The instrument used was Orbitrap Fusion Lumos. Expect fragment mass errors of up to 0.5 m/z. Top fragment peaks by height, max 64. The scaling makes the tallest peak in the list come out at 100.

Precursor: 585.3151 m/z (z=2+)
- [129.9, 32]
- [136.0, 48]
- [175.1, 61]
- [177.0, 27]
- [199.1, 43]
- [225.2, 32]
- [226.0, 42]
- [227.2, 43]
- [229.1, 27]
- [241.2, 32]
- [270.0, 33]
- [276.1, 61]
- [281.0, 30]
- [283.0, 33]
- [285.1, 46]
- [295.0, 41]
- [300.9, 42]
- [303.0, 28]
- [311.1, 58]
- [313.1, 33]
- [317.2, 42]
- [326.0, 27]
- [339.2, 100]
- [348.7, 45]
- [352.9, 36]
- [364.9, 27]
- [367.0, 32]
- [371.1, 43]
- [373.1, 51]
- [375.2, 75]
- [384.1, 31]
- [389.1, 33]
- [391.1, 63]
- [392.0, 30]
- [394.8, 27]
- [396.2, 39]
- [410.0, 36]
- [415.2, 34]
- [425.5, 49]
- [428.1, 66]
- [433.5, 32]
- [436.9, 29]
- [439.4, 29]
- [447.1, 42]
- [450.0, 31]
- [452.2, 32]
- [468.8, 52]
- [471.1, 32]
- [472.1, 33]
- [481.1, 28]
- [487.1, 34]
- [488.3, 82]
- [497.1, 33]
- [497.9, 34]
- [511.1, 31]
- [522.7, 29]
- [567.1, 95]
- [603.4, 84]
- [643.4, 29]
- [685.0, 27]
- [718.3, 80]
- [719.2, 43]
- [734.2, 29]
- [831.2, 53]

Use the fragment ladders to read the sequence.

With a charge of 2+, the precursor at m/z 585.3151 amounts to 1168.616 Da as a neutral molecule.

The y ions, taken from the C-terminus, build up from water plus a proton (19.018):
y1 175.1: +156.1 = R
y2 276.1: +101.0 = T
y3 375.2: +99.1 = V
y4 488.3: +113.1 = L/I
y5 603.4: +115.1 = D
y6 718.3: +114.9 = D
Taking the last y ion from MH+ leaves 451.3 = an open gap

Stepping through the b ions from the N-terminus, beginning from a proton (1.007):
b2 226.0: +225.0 = a mass that would fit K/Q + P
b3 339.2: +113.2 = L/I
b4 452.2: +113.0 = L/I

Result: <gap 225.0>LLDDLVTR, incomplete where a mass is shown. I and L are not distinguished.

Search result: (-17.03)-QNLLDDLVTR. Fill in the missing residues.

225.0 = (-17.03)-QN (calculated 225.075)
Peptide mass: 1168.609 Da (calculated).

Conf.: 99%
Fragment matches: 175.1 is y(1), 276.1 is y(2), 375.2 is y(3), 488.3 is y(4), 603.4 is y(5), 718.3 is y(6), 226.0 is b(2), 339.2 is b(3), 452.2 is b(4), 311.1 is a(3), 719.2 is y(6) M+1